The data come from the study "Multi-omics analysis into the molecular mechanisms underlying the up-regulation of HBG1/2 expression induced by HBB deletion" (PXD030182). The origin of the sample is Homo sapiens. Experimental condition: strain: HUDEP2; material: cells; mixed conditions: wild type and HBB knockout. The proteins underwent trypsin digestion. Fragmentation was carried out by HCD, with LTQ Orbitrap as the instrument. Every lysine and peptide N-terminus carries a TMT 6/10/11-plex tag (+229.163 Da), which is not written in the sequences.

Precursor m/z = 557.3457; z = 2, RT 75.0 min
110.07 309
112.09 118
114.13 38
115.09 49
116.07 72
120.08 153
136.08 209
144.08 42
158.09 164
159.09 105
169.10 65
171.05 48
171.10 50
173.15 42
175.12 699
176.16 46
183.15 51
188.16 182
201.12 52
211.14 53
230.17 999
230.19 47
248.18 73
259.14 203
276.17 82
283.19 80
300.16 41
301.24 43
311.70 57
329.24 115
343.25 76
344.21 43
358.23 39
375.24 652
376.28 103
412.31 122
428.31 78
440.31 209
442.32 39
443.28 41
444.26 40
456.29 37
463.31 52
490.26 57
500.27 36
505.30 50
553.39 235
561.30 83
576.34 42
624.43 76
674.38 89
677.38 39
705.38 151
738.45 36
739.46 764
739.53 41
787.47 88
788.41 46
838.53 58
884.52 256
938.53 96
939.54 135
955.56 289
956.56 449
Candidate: PLLADVTR
Assignment confidence: 0.99
Next best: none found
Modified residues: only the fixed ones
Elemental formula: C47[13C]4H89N12[15N]O14
Calculated mass: 1112.6756 Da
Bonds covered: 7 of 7
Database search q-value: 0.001
Source protein: Peroxiredoxin-2 (PRDX2, P32119)
Protein positions: 102-109
Termini: one end was not made by the enzyme
Residues whose order the peaks leave open: none
Explained peaks: 112.09 [imm(R-NH3)], 158.09 [y1-NH3], 175.12 [y1], 201.12 [internal VT], 230.17 [whole tag], 259.14 [y2-NH3], 276.17 [y2], 300.16 [internal LAD], 375.24 [y3], 412.31 [a2], 440.31 [b2], 490.26 [y4], 553.39 [b3], 561.30 [y5], 624.43 [b4], 674.38 [y6], 739.46 [b5], 787.47 [y7], 838.53 [b6]